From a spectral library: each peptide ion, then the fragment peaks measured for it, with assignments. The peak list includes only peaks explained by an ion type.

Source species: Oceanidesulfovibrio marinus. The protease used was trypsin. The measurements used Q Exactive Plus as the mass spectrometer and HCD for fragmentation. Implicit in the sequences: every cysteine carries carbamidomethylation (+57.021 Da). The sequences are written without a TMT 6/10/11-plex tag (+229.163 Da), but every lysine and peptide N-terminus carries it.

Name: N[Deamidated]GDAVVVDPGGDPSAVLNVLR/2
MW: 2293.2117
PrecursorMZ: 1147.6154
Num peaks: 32
175.119 10 y1
230.170 15 intact tag
288.203 1 y2
327.129 1 internal-DPGG
327.202 1 internal-VLN
345.196 83 b1
387.270 1 y3
402.218 1 b2
501.313 2 y4
517.245 32 b3
588.282 8 b4
614.396 2 y5
659.355 4 a5
687.350 23 b5
758.426 2 a6
786.419 19 b6
885.487 16 b7
951.567 1 y9-NH3
968.588 83 y9
982.507 2 b8-H2O
1000.514 100 b8
1138.610 2 precursor-H2O(2+)
1139.109 5 precursor-NH3(2+)
1140.638 1 y11
1277.684 2 y13-NH3
1294.711 86 y13
1326.636 23 b12
1409.737 5 y14
1508.804 4 y15
1607.873 5 y16
1777.977 4 y18
1950.027 8 y20
Confidence in the match: confident, 99%

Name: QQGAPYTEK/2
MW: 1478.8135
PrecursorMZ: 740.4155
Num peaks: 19
230.170 100 intact tag
330.234 13 a1
358.228 50 b1
376.275 44 y1
458.292 6 a2
486.287 25 b2
505.318 11 y2
543.308 22 b3
586.351 21 a4
606.365 13 y3
614.345 79 b4
731.412 10 precursor-H2O(2+)
731.903 34 precursor-NH3(2+)
866.482 75 y5
937.518 6 y6
994.539 22 y7
1104.562 9 b8
1105.565 11 y8-NH3
1122.599 17 y8
Confidence in the match: confident, 99%

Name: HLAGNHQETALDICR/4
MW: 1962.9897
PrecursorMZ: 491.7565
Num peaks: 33
101.072 11 Q immonium
110.072 38 H immonium
133.043 7 C(cam) immonium
158.093 6 y1-NH3
175.119 29 y1
184.118 7 b1(2+)
201.124 15 internal-LD-CO
229.119 8 internal-LD
230.171 27 intact tag
240.661 11 b2(2+)
276.180 11 b3(2+)
318.124 17 y2-NH3
329.849 12 b7(3+)
335.150 37 y2
367.230 56 b1
372.864 18 b8(3+)
406.546 15 b9(3+)
430.243 25 b6(2+)
448.234 63 y3
480.315 12 b2
494.271 29 b7(2+)
551.349 6 b3
558.792 30 b8(2+)
563.261 100 y4
600.311 62 b9-H2O(2+)
609.317 19 b9(2+)
635.830 21 b10-H2O(2+)
644.836 15 b10(2+)
676.346 32 y5
722.419 20 b5
747.383 14 y6
848.431 10 y7
859.480 9 b6
Confidence in the match: confident, 99%